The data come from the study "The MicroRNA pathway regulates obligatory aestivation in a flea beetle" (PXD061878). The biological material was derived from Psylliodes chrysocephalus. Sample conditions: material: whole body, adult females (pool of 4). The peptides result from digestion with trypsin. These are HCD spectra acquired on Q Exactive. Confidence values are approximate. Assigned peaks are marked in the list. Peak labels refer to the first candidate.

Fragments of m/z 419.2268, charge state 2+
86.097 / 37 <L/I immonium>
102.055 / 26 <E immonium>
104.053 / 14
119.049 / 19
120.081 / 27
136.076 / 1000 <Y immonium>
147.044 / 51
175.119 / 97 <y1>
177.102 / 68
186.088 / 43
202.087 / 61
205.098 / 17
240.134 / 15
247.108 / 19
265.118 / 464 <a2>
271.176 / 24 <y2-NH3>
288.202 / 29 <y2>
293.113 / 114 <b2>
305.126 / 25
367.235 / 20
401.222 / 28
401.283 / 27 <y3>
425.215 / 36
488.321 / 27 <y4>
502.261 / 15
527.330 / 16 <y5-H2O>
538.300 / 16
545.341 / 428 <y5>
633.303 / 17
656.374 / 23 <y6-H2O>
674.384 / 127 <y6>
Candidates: {"YEGSLIR": 0.99}
Modified residues: none; Monoisotopic mass: 836.4392 Da; Mass error: -0.2 ppm; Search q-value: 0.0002; Protein match: Apolipophorin (PSYICH_LOCUS3168, A0A9P0CET2); Protein positions: 1800-1806; Neutral mass: 836.439 Da; Residues whose order the peaks leave open: none